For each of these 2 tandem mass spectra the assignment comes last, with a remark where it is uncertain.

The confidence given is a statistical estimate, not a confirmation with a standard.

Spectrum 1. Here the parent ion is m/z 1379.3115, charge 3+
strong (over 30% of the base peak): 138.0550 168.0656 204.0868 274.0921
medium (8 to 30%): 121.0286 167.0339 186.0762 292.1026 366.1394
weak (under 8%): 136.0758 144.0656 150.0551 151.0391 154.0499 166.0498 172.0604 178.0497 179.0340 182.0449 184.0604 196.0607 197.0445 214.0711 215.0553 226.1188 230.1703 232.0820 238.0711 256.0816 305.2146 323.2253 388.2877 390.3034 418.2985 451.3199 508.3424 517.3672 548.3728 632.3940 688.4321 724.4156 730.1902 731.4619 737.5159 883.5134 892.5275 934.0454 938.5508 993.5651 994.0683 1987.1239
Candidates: not identified

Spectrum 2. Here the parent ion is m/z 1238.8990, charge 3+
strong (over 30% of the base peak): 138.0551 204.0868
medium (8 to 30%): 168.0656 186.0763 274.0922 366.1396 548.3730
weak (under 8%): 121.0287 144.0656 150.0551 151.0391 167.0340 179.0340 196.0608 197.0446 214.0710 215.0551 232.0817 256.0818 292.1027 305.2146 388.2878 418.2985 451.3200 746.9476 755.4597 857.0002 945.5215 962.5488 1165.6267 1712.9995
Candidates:
- [+304.2071]-LN[+2204.7724]LTTDPK[+304.2071], 90%
Calculated mass: 3713.6784 Da
Intensity explained: 89%
From protein: Golgi apparatus protein 1 (Glg1, Q61543)
Assigned peaks: HexNAc fragment oxonium (138.0551) | HexNAc oxonium (204.0868) | HexNAc-2H2O oxonium (168.0656) | y2 (548.3730) | NeuAc-H2O oxonium (274.0922) | HexNAc-H2O oxonium (186.0763) | HexHexNAc oxonium (366.1396) | HexNAc fragment oxonium (144.0656) | NeuAc oxonium (292.1027) | Y1²⁺ (857.0002) | b6 (962.5488) | y1 (451.3200) | tag ion (305.2146) | b1 (418.2985) | Y1 (1712.9995) | Y0²⁺ (755.4597) | b6-NH3 (945.5215)

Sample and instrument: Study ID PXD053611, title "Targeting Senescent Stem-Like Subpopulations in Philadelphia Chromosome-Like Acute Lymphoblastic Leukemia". The sample material stems from Mus musculus. The study looks for mechanisms of therapeutic escape in CRLF2-rearranged Ph-like acute lymphoblastic leukemia patient-derived xenografts treated in vivo with the JAK inhibitor ruxolitinib. Leukemia cells harvested at five treatment timepoints from two xenograft models were combined in one TMT16 phosphoproteomics pool. The pool was fractionated, and each run is one fraction. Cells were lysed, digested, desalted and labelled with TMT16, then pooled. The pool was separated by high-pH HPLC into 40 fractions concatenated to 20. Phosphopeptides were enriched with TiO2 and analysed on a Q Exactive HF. The sample: run type: fraction series; material: leukemia cells from xenograft; health: CRLF2-rearranged Ph-like B-cell acute lymphoblastic leukemia; treatment: ruxolitinib in vivo; extract: TiO2 phosphopeptide enrichment; mixed channels: ruxolitinib 0, 3, 7, 28, 56 days in two xenograft models; fraction: 15. Protease used: trypsin. For these measurements the instrument was Q Exactive HF and fragmentation was done by HCD.